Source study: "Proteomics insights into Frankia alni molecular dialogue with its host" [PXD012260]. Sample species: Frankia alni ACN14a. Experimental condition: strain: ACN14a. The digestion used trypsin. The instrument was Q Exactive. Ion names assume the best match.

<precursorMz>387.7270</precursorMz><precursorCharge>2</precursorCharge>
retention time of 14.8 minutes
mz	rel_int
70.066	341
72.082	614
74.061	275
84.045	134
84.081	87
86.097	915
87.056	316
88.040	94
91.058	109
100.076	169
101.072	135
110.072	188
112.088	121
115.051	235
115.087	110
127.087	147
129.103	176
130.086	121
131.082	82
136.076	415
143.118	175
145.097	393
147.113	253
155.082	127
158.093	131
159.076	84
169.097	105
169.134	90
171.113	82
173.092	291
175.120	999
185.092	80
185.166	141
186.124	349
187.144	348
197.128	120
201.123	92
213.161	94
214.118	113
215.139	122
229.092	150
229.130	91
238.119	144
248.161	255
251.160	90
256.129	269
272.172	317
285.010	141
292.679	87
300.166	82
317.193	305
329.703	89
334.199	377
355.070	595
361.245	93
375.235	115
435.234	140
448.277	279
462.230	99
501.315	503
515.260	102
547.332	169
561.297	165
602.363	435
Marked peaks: y1+ (175.120), y3+ (317.193), y5+ (501.315), y5++ (251.160), y6+ (602.363), b2+ (173.092), y1-NH3+ (158.093), y2-NH3+ (229.130), y3-NH3+ (300.166), y6-H2O++ (292.679), b2-H2O+ (155.082), b3-H2O+ (256.129), a2+ (145.097), int(AAA) (214.118), imm T (74.061), imm L/I (86.097), imm R-NH3 (112.088)
Ranking: {"ATTLAAAR": 0.90}
Mods: none
Precursor mass error: -0.1 ppm
Matched intensity: 37%
Protein match: Butyryl-CoA dehydrogenase (acd, Q0RM16)
Protein positions: 299-306
Species: Frankia alni
Order not fixed by the main ion series: A1-T2, L4-A5